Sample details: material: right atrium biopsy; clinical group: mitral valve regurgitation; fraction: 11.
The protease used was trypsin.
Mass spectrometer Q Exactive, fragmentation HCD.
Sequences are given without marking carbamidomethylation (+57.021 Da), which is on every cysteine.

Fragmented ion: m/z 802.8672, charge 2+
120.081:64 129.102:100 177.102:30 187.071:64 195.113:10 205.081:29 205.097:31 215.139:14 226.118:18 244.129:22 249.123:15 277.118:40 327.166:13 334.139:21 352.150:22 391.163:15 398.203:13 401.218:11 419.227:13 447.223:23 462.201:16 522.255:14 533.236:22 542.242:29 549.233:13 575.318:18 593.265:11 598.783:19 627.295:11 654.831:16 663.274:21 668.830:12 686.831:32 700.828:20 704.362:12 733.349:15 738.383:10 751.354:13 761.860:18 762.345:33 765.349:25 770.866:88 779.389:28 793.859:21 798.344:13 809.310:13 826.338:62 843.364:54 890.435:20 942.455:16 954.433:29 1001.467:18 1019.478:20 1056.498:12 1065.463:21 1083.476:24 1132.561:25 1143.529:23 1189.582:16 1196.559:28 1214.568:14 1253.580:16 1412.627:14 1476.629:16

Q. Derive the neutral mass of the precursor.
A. That works out to 1603.720 Da: (m/z − 1.00728) × 2.

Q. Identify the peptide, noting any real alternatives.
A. KDM(+15.99)ASNYKELGFQ(+0.98)G (prob. 0.99)

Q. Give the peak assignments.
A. 770.87 p-CH4SO(2+); 120.08 imm(F); 187.07 y2-H2O; 826.34 b7; 277.12 internal-FQ(+0.98); 762.35 b7-CH4SO; 205.10 internal-GF; 177.10 internal-GF-CO; 954.43 b8; 542.24 b9(2+); 205.08 y2; 1196.56 b10; 779.39 y7; 1132.56 b10-CH4SO; 765.35 b13(2+); 1083.48 b9; 447.22 internal-ELGF; 1143.53 y10; 352.15 y3; 533.24 b9-H2O(2+); 244.13 b2; 334.14 y3-H2O; 1065.46 b9-H2O; 793.86 p-H2O(2+); 663.27 b6; 1019.48 b9-CH4SO; 700.83 b12(2+); 890.44 b8-CH4SO; 598.78 b10(2+); 226.12 b2-H2O; 462.20 b4; 942.46 y8; 1476.63 y13; 1189.58 b11-CH4SO; 1253.58 b11; 391.16 b3; 249.12 internal-FQ(+0.98)-CO; 522.26 y5; 1412.63 y13-CH4SO; 1214.57 y11; 327.17 b3-CH4SO; 809.31 b7-NH3; 549.23 b5; 798.34 a7; 398.20 b4-CH4SO; 1056.50 y9; 627.30 b11(2+)

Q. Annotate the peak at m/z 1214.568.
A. mz=1214.568; ion=y11; description=the last 11 residues (ASNYKELGFQG), charge 1+

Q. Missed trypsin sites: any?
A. Count: 2. Location: after K1 and K8.

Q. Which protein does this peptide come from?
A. Myoglobin (MB, P02144), residues 141 to 154.

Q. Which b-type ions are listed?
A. b2, b3, b4, b5, b6, b7, b8, b9, b10, b11, b12 and b13.